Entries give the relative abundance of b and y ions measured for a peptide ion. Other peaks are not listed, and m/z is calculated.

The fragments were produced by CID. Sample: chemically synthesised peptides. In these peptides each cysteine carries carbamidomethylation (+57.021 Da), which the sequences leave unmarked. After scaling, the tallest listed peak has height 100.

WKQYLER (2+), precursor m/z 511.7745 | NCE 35
* 175.119 -> 5 <y1>,
* 304.162 -> 3 <y2>,
* 315.182 -> 16 <b2>,
* 354.687 -> 1 <y5^2>,
* 360.197 -> 1 <b5^2>,
* 417.246 -> 5 <y3>,
* 418.735 -> 9 <y6^2>,
* 443.240 -> 12 <b3>,
* 580.309 -> 27 <y4>,
* 606.303 -> 1 <b4>,
* 708.367 -> 100 <y5>,
* 719.388 -> 2 <b5>,
* 836.462 -> 5 <y6>,
* 848.430 -> 7 <b6>

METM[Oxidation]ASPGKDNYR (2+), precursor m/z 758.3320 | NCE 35
* 261.090 -> 3 <b2>,
* 338.182 -> 2 <y2>,
* 362.138 -> 4 <b3>,
* 425.214 -> 1 <y7^2>,
* 452.225 -> 27 <y3>,
* 475.210 -> 1 <b9^2>,
* 504.249 -> 3 <y9^2>,
* 509.173 -> 3 <b4>,
* 532.723 -> 1 <b10^2>,
* 567.252 -> 13 <y4>,
* 577.767 -> 9 <y10^2>,
* 580.211 -> 3 <b5>,
* 628.290 -> 67 <y11^2>,
* 667.243 -> 10 <b6>,
* 671.276 -> 2 <b12^2>,
* 692.812 -> 9 <y12^2>,
* 695.347 -> 4 <y5>,
* 752.369 -> 2 <y6>,
* 764.295 -> 1 <b7>,
* 821.317 -> 1 <b8>,
* 849.421 -> 100 <y7>,
* 936.453 -> 36 <y8>,
* 949.412 -> 2 <b9>,
* 1007.490 -> 18 <y9>,
* 1064.439 -> 16 <b10>,
* 1154.526 -> 4 <y10>,
* 1178.482 -> 1 <b11>,
* 1255.574 -> 2 <y11>,
* 1341.545 -> 2 <b12>,
* 1384.616 -> 1 <y12>

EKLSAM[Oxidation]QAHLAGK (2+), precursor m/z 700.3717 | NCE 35
* 204.134 -> 15 <y2>,
* 258.145 -> 5 <b2>,
* 275.171 -> 31 <y3>,
* 371.229 -> 34 <b3>,
* 388.255 -> 20 <y4>,
* 436.226 -> 4 <y8^2>,
* 438.218 -> 4 <b8^2>,
* 458.261 -> 16 <b4>,
* 506.748 -> 11 <b9^2>,
* 515.261 -> 7 <y10^2>,
* 525.314 -> 46 <y5>,
* 529.298 -> 14 <b5>,
* 563.290 -> 23 <b10^2>,
* 571.803 -> 58 <y11^2>,
* 596.352 -> 45 <y6>,
* 598.808 -> 20 <b11^2>,
* 635.850 -> 28 <y12^2>,
* 676.333 -> 27 <b6>,
* 724.410 -> 15 <y7>,
* 804.392 -> 9 <b7>,
* 871.445 -> 36 <y8>,
* 875.429 -> 17 <b8>,
* 942.483 -> 24 <y9>,
* 1012.488 -> 26 <b9>,
* 1029.515 -> 100 <y10>,
* 1125.572 -> 40 <b10>,
* 1142.599 -> 49 <y11>,
* 1196.609 -> 27 <b11>,
* 1253.631 -> 4 <b12>,
* 1270.694 -> 4 <y12>

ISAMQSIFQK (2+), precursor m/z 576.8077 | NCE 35
* 201.123 -> 19 <b2>,
* 272.160 -> 16 <b3>,
* 275.171 -> 9 <y2>,
* 403.201 -> 12 <b4>,
* 422.240 -> 66 <y3>,
* 441.231 -> 8 <y7^2>,
* 476.750 -> 33 <y8^2>,
* 520.266 -> 16 <y9^2>,
* 531.260 -> 29 <b5>,
* 535.324 -> 25 <y4>,
* 618.292 -> 7 <b6>,
* 622.356 -> 91 <y5>,
* 731.376 -> 17 <b7>,
* 750.414 -> 94 <y6>,
* 878.444 -> 10 <b8>,
* 881.455 -> 50 <y7>,
* 952.492 -> 100 <y8>,
* 1006.503 -> 22 <b9>,
* 1039.524 -> 40 <y9>

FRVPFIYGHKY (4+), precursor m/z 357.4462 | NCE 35
* 152.592 -> 2 <b2^2>,
* 168.757 -> 1 <y4^3>,
* 182.081 -> 3 <y1>,
* 202.126 -> 5 <b3^2>,
* 223.111 -> 1 <y5^3>,
* 224.121 -> 1 <y3^2>,
* 250.653 -> 17 <b4^2>,
* 252.632 -> 1 <y4^2>,
* 260.806 -> 8 <y6^3>,
* 304.177 -> 21 <b2>,
* 310.176 -> 78 <y2>,
* 324.187 -> 14 <b5^2>,
* 334.164 -> 39 <y5^2>,
* 342.180 -> 90 <y8^3>,
* 375.203 -> 7 <y9^3>,
* 380.729 -> 10 <b6^2>,
* 390.706 -> 100 <y6^2>,
* 403.245 -> 48 <b3>,
* 415.901 -> 1 <b10^3>,
* 427.236 -> 9 <y10^3>,
* 447.235 -> 1 <y3>,
* 464.240 -> 51 <y7^2>,
* 500.298 -> 1 <b4>,
* 504.257 -> 11 <y4>,
* 512.766 -> 39 <y8^2>,
* 559.301 -> 1 <b9^2>,
* 562.300 -> 2 <y9^2>,
* 640.351 -> 1 <y10^2>,
* 647.366 -> 9 <b5>,
* 667.320 -> 5 <y5>,
* 780.404 -> 1 <y6>

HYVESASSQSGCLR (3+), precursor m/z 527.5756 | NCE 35
* 151.068 -> 1 <b2^2>,
* 175.119 -> 5 <y1>,
* 200.603 -> 1 <b3^2>,
* 224.620 -> 1 <y3^2>,
* 253.131 -> 1 <y4^2>,
* 265.124 -> 1 <b4^2>,
* 288.203 -> 8 <y2>,
* 296.647 -> 4 <y5^2>,
* 301.130 -> 7 <b2>,
* 308.640 -> 1 <b5^2>,
* 344.158 -> 5 <b6^2>,
* 360.677 -> 11 <y6^2>,
* 387.674 -> 22 <b7^2>,
* 400.198 -> 3 <b3>,
* 404.193 -> 16 <y7^2>,
* 431.190 -> 11 <b8^2>,
* 448.234 -> 24 <y3>,
* 483.227 -> 2 <y9^2>,
* 495.220 -> 35 <b9^2>,
* 505.255 -> 100 <y4>,
* 529.241 -> 1 <b4>,
* 538.736 -> 96 <b10^2>,
* 567.247 -> 5 <b11^2>,
* 591.264 -> 1 <y11^2>,
* 592.287 -> 91 <y5>,
* 616.273 -> 5 <b5>,
* 647.262 -> 9 <b12^2>,
* 687.310 -> 32 <b6>,
* 703.804 -> 16 <b13^2>,
* 720.346 -> 23 <y6>,
* 722.330 -> 1 <y13^2>,
* 774.342 -> 27 <b7>,
* 807.378 -> 6 <y7>,
* 861.374 -> 9 <b8>,
* 894.410 -> 3 <y8>,
* 989.432 -> 3 <b9>

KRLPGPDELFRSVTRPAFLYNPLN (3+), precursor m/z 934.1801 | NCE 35
* 285.203 -> 7 <b2>,
* 325.211 -> 2 <b6^2>,
* 343.198 -> 4 <y3>,
* 382.724 -> 2 <b7^2>,
* 398.287 -> 7 <b3>,
* 447.246 -> 1 <b8^2>,
* 457.241 -> 1 <y4>,
* 495.340 -> 2 <b4>,
* 552.362 -> 3 <b5>,
* 577.322 -> 1 <b10^2>,
* 620.304 -> 1 <y5>,
* 649.414 -> 2 <b6>,
* 653.351 -> 2 <y11^2>,
* 655.372 -> 11 <b11^2>,
* 733.388 -> 3 <y6>,
* 746.401 -> 6 <y13^2>,
* 748.423 -> 6 <b13^2>,
* 764.441 -> 100 <b7>,
* 798.946 -> 4 <b14^2>,
* 876.997 -> 19 <b15^2>,
* 893.484 -> 35 <b8>,
* 925.523 -> 9 <b16^2>,
* 951.493 -> 1 <y8>,
* 954.528 -> 13 <y16^2>,
* 1006.568 -> 4 <b9>,
* 1034.576 -> 6 <b18^2>,
* 1048.546 -> 5 <y9>,
* 1076.563 -> 4 <y18^2>,
* 1091.118 -> 8 <b19^2>,
* 1153.600 -> 11 <y20^2>,
* 1153.636 -> 11 <b10>,
* 1172.650 -> 12 <b20^2>,
* 1202.126 -> 38 <y21^2>,
* 1204.647 -> 6 <y10>,
* 1229.671 -> 11 <b21^2>,
* 1258.668 -> 30 <y22^2>,
* 1278.198 -> 4 <b22^2>,
* 1305.695 -> 3 <y11>,
* 1309.738 -> 1 <b11>,
* 1334.740 -> 3 <b23^2>,
* 1336.719 -> 2 <y23^2>,
* 1396.770 -> 1 <b12>,
* 1404.763 -> 2 <y12>,
* 1491.795 -> 5 <y13>,
* 1495.838 -> 1 <b13>,
* 1596.886 -> 1 <b14>,
* 1647.897 -> 1 <y14>,
* 1752.987 -> 1 <b15>,
* 1794.965 -> 1 <y15>,
* 1850.040 -> 1 <b16>